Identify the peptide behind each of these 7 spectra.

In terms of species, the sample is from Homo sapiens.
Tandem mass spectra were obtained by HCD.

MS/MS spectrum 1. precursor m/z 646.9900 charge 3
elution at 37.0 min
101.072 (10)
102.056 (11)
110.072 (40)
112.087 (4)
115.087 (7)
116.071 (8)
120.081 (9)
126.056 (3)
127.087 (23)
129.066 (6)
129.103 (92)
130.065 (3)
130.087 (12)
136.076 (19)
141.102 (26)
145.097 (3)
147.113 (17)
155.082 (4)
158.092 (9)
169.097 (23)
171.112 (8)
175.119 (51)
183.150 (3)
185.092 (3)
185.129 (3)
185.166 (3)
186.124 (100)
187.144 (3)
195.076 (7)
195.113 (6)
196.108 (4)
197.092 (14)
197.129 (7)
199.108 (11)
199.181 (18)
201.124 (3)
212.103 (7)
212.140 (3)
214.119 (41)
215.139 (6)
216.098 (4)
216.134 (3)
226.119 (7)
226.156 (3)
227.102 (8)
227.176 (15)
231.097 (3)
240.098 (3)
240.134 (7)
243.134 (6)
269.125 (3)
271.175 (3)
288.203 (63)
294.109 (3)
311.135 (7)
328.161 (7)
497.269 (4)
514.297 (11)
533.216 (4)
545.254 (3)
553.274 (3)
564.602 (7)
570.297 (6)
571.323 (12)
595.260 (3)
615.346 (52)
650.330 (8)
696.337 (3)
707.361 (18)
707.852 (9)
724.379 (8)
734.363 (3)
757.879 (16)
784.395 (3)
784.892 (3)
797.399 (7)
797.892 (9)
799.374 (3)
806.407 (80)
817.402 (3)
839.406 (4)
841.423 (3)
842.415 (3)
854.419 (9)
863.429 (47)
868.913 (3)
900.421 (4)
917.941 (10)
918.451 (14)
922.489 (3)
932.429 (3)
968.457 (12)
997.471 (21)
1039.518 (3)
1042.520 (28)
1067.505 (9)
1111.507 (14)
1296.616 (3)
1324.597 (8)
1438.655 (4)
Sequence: NVNPTNTRPQSDTPEIR
P(correct): 99%
PTMs: none | Calculated monoisotopic mass: 1937.9555 Da | Taxon: Homo sapiens | Order not shown by the fragments: N1-V2, T7-R8, P9-Q10, S11-D12, P14-E15
Ion assignments:
186.124,a2
806.407,y14++
288.203,y2
615.346,y5
175.119,y1
863.429,y15++
214.119,b2
1042.520,y9
707.361,y12++
757.879,y13++
197.092,b2-NH3
514.297,y4
102.056,immonium E
199.108,int. PT
101.072,immonium Q
158.092,y1-NH3
797.892,y14-NH3++
854.419,y15-H2O++
227.102,int. PE
650.330,y11++
171.112,int. PT-CO
212.103,int. NP
328.161,b3
797.399,y14-H2O++
226.119,int. PQ
311.135,b3-NH3
570.297,int. PTNTR
243.134,int. EI
215.139,int. EI-CO
196.108,b2-H2O
112.087,immonium R-NH3
216.098,int. TN
497.269,y4-NH3
553.274,b10-NH3++
271.175,y2-NH3
817.402,y7

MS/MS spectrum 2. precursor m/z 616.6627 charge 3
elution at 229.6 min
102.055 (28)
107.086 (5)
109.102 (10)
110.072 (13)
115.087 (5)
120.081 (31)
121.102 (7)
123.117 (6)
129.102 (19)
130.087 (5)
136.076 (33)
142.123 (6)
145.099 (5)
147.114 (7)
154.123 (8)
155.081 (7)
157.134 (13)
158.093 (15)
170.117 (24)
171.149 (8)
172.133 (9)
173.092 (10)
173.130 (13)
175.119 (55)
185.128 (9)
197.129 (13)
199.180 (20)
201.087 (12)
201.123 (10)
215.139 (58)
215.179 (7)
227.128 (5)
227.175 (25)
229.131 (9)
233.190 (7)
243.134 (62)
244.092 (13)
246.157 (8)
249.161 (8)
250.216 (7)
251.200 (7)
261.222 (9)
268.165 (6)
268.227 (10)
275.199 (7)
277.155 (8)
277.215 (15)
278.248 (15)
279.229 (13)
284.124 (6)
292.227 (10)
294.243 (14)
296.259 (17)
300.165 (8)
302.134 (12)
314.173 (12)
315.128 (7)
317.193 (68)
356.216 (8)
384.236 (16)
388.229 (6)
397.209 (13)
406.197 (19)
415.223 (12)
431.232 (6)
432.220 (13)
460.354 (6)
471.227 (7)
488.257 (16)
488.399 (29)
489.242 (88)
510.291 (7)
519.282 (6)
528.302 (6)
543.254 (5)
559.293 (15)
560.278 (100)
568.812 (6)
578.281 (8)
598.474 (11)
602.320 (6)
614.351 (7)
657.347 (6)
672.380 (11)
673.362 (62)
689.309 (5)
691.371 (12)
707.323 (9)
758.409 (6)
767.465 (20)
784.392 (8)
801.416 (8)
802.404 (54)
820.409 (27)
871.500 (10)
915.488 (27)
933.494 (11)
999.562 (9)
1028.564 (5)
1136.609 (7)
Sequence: LEYLTAEILELAGN[Deamidated]AAR
P(correct): 99%
PTMs: deamidation on N14 | Calculated monoisotopic mass: 1846.9676 Da | Order not shown by the fragments: L1-E2, T5-A6
Ion assignments:
560.278,y6
489.242,y5
317.193,y3
243.134,b2
673.362,y7
215.139,a2
175.119,y1
802.404,y8
136.076,immonium Y
102.055,immonium E
915.488,y9
820.409,b7
227.175,int. IL
199.180,int. IL-CO
406.197,b3
158.093,y1-NH3
244.092,int. AGN[Deamidated]
157.134,int. LA-CO
432.220,y4
314.173,int. AEI
302.134,int. TAE
201.087,int. AE
691.371,b6
933.494,b8
173.092,int. TA
185.128,int. LA
229.131,y2-NH3
356.216,int. EIL
246.157,y2
249.161,int. YL-CO
277.155,int. YL
300.165,y3-NH3
784.392,y8-H2O
155.081,int. TA-H2O
315.128,int. AGN[Deamidated]A
519.282,b4
284.124,int. TAE-H2O
602.320,b5-H2O
543.254,y6-NH3
1028.564,y10

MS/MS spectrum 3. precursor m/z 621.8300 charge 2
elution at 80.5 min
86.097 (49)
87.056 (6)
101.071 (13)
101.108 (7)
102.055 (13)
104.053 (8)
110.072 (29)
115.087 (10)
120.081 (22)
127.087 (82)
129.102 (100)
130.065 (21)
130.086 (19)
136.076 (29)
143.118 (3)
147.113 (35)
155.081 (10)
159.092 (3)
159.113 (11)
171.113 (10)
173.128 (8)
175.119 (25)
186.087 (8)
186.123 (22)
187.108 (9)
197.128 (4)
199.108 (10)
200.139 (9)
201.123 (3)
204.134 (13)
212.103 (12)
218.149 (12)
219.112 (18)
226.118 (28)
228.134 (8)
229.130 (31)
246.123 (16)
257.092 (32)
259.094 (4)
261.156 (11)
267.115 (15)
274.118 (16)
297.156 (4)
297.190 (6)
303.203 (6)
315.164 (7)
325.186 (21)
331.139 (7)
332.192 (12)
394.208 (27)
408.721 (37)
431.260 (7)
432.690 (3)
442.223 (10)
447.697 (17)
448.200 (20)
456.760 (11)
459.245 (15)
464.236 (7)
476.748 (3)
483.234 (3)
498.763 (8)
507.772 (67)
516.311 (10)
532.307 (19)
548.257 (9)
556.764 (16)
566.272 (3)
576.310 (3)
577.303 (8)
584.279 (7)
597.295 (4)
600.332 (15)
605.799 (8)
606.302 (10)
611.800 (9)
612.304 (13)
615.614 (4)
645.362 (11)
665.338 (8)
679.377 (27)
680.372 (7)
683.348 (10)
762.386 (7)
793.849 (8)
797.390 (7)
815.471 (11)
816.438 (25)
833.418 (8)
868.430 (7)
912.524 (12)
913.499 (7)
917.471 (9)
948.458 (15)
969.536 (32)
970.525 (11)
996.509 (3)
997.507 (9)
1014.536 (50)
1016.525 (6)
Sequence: [Carbamyl]-GKPTHFTVNAK
P(correct): 90%
PTMs: carbamylation on the N-terminus | Calculated monoisotopic mass: 1241.6517 Da | Taxon: Homo sapiens | Order not shown by the fragments: G1-K2
Ion assignments:
129.102,y1-H2O
507.772,y9++
1014.536,y9
408.721,y7++
147.113,y1
229.130,b2
110.072,immonium H
679.377,y6
816.438,y7
120.081,immonium F
532.307,y5
130.086,y1-NH3
459.245,y8++
218.149,y2
212.103,b2-NH3
332.192,y3
683.348,int. PTHFTV
997.507,y9-NH3
200.139,y2-H2O
498.763,y9-H2O++
584.279,int. PTHFT
431.260,y4
315.164,y3-NH3
101.108,immonium K
87.056,immonium N
201.123,y2-NH3
483.234,int. PTHF

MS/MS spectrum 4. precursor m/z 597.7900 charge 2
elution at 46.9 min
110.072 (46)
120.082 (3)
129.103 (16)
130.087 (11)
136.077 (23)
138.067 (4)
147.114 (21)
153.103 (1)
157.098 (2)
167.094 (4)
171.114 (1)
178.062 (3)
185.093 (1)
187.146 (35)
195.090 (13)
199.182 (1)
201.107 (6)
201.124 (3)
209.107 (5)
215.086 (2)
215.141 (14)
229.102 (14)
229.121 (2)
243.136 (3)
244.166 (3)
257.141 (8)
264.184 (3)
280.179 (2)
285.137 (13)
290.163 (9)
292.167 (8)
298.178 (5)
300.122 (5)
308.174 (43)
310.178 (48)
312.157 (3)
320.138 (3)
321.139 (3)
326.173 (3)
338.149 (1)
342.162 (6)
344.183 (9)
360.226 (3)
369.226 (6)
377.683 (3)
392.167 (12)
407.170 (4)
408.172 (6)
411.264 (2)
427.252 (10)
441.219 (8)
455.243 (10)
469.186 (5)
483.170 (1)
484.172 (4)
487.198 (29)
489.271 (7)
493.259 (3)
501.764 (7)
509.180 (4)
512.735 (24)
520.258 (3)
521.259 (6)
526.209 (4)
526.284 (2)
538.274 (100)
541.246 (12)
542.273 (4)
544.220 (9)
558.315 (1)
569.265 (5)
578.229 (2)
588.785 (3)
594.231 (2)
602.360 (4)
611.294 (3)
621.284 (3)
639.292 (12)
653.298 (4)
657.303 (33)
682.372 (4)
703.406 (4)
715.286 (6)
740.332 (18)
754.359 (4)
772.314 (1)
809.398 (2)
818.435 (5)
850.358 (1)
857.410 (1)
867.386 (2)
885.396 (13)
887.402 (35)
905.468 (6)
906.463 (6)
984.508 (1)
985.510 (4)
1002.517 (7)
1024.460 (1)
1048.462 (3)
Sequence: LGHFSDPMYK
P(correct): 99%
PTMs: none | Calculated monoisotopic mass: 1193.5539 Da | Taxon: Homo sapiens | Order not shown by the fragments: none
Ion assignments:
538.274,y4
310.178,y2
110.072,immonium H
308.174,b3
887.402,y7
657.303,b6
487.198,int. HFSD
512.735,y8++
136.077,immonium Y
147.114,y1
740.332,y6
129.103,y1-H2O
229.102,int. PM
285.137,int. HF
885.396,b8
195.090,int. GH
392.167,int. PMY
639.292,b6-H2O
541.246,y9++
130.087,y1-NH3
455.243,b4
290.163,b3-H2O
441.219,y3
257.141,int. HF-CO
292.167,y2-H2O
201.107,int. PM-CO
300.122,int. SDP
754.359,b7
167.094,int. GH-CO
542.273,b5
653.298,y5
520.258,y4-H2O
588.785,parent-H2O++
1048.462,b9
120.082,immonium F
377.683,b7++
867.386,b8-H2O
280.179,a3
1024.460,y8
153.103,b2-H2O
171.114,b2

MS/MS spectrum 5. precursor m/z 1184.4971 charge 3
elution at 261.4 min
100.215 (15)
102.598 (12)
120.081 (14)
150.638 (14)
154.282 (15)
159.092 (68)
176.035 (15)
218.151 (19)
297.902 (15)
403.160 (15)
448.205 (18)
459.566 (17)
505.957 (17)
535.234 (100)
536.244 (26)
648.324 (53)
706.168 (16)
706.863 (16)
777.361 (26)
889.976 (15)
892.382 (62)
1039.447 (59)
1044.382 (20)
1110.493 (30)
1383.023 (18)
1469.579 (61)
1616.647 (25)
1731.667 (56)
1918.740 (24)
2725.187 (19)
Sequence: MGDNDNETLANVTSATWDFDDEAFDEISDDAK
P(correct): 90%
PTMs: none | Calculated monoisotopic mass: 3550.4478 Da | Taxon: Homo sapiens | Order not shown by the fragments: M1-W17, D20-E22, A31-K32
Ion assignments:
535.234,y5
159.092,immonium W
892.382,y8
1469.579,y13
1039.447,y9
1731.667,y15
648.324,y6
1110.493,y10
777.361,y7
1616.647,y14
1918.740,b18-NH3
1044.382,b10-NH3
218.151,y2
448.205,y4
403.160,int. TWD
120.081,immonium F

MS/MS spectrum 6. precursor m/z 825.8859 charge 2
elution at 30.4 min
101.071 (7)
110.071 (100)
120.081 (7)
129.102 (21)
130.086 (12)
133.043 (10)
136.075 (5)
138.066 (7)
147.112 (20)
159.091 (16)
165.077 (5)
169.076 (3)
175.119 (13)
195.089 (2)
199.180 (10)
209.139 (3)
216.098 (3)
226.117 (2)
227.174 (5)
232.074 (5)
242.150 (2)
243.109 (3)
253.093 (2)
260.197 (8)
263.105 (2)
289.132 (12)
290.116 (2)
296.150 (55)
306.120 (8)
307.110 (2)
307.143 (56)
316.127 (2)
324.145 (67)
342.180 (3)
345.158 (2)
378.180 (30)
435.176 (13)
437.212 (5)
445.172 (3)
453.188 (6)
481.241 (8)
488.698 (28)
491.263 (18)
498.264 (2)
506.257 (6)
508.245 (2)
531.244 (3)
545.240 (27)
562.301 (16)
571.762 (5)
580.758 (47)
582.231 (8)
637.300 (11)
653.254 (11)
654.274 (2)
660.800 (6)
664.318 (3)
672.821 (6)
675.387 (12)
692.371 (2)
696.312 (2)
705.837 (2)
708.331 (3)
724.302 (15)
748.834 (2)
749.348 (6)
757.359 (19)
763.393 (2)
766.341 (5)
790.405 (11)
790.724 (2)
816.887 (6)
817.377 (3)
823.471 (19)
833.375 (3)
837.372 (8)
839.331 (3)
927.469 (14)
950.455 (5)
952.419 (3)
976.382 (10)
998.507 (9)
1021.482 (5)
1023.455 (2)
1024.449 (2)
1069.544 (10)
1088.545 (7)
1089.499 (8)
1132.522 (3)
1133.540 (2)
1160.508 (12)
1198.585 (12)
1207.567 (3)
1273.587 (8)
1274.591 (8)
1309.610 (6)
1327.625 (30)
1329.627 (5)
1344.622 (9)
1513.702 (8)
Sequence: HWEEAAHDLALAC[Carbamidomethyl]K
P(correct): 99%
PTMs: carbamidomethylation on C13 | Calculated monoisotopic mass: 1649.7620 Da | Order not shown by the fragments: none
Ion assignments:
110.071,immonium H
324.145,b2
307.143,y2
296.150,a2
580.758,b10++
378.180,y3
1327.625,y12
488.698,b8++
545.240,b9++
129.102,y1-H2O
147.112,y1
757.359,y13++
491.263,y4
159.091,immonium W
562.301,y5
724.302,b6
927.469,y8
435.176,b3-H2O
675.387,y6
1160.508,b10
289.132,y2-H2O
130.086,y1-NH3
1198.585,y11
637.300,b11++
790.405,y7
976.382,b8
1069.544,y10
133.043,immonium C(cam)
1344.622,b12
998.507,y9
1274.591,b11 13C
582.231,b4
1513.702,y13
1273.587,b11
672.821,b12++
1309.610,y12-H2O
453.188,b3
816.887,parent-H2O++
232.074,int. AC[Carbamidomethyl]
437.212,int. AHDL
817.377,parent-NH3++
445.172,int. WEE
664.318,y12++
290.116,y2-NH3
696.312,a6
253.093,int. HD
316.127,int. WE
345.158,int. LAC[Carbamidomethyl]

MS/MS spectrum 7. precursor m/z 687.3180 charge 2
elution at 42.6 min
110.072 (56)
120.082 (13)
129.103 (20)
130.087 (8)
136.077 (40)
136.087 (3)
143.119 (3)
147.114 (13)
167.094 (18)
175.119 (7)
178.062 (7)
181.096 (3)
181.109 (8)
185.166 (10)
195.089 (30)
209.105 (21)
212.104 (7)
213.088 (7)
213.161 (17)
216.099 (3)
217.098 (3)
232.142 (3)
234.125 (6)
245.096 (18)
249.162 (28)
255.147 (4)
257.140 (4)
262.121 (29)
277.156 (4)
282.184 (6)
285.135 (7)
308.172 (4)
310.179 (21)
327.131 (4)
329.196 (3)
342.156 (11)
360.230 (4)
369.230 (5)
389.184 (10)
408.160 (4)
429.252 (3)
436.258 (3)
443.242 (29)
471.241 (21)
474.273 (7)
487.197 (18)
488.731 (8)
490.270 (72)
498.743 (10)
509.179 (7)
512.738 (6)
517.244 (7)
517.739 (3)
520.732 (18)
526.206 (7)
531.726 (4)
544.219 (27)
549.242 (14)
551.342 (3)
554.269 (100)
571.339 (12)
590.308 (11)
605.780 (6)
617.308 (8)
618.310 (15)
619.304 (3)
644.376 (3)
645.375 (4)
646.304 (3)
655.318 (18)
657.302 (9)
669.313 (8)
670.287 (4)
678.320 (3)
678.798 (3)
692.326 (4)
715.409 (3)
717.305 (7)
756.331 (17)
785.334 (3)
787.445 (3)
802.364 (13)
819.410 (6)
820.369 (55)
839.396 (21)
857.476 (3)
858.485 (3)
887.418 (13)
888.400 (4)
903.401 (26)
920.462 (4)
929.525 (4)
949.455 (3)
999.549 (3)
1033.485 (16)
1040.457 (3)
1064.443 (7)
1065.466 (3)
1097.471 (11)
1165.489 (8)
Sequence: YLGHFSDPM[Oxidation]YK
P(correct): 99%
PTMs: oxidation on M9 | Calculated monoisotopic mass: 1372.6122 Da | Taxon: Homo sapiens | Order not shown by the fragments: S6-D7, P8-M9
Ion assignments:
554.269,y4
490.270,y4-CH4SO
110.072,immonium H
820.369,b7
136.077,immonium Y
195.089,int. GH
443.242,a4
249.162,a2
903.401,y7
310.179,y2
471.241,b4
839.396,y7-CH4SO
129.103,y1-H2O
487.197,int. HFSD
167.094,int. GH-CO
520.732,y8++
655.318,parent-CH4SO++
245.096,int. PM[Oxidation]
756.331,y6
1033.485,y9-CH4SO
618.310,b5
549.242,y9++
802.364,b7-H2O
120.082,immonium F
147.114,y1
1097.471,y9
342.156,int. GHF
130.087,y1-NH3
488.731,y8-CH4SO++
1064.443,b9
285.135,int. HF
517.244,y9-CH4SO++
213.088,int. DP
605.780,y10++
692.326,y6-CH4SO
408.160,int. PM[Oxidation]Y
277.156,b2
308.172,int. LGH
257.140,int. HF-CO
1040.457,y8
678.798,parent-NH3++
678.320,parent-H2O++